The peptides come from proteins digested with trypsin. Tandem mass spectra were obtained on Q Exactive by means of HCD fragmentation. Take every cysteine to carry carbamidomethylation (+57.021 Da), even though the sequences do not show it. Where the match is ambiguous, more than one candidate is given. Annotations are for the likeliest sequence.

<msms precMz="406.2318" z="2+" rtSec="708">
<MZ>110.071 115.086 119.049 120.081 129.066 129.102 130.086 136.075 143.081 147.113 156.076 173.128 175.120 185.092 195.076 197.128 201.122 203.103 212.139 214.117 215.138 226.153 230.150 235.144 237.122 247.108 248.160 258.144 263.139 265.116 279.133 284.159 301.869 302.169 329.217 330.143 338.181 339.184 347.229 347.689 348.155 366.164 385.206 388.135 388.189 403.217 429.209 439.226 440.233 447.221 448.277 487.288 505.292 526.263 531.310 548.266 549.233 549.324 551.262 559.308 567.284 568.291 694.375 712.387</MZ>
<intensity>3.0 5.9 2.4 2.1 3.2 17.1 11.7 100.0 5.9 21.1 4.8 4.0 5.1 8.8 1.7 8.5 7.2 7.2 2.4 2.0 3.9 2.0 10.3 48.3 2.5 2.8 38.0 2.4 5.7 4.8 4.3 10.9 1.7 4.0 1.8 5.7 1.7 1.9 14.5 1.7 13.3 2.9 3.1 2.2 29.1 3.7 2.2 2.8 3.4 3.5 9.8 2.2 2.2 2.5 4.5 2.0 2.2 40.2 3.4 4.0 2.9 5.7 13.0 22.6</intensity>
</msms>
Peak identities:
147.113	y1
248.160	y2
347.229	y3
448.277	y4
549.324	y5
712.387	y6
263.139	b2
129.102	y1-H2O
130.086	y1-NH3
230.150	y2-H2O
329.217	y3-H2O
531.310	y5-H2O
694.375	y6-H2O
347.689	y6-H2O++
447.221	b4-H2O
235.144	a2
173.128	int TV-CO
185.092	int TT-H2O
201.122	int TV
203.103	int TT
237.122	int YT-CO
247.108	int YT-H2O
265.116	int YT
284.159	int TTV-H2O
302.169	int TTV
348.155	int YTT-H2O
366.164	int YTT
403.217	int TTVT
136.075	Imm-Y
Candidate sequences: {"VYTTVTK": "near certain"}
Theoretical neutral mass: 810.4487 Da
Mass error: +0.4 ppm
Share of listed intensity explained: 76%
Bonds covered: 6 of 6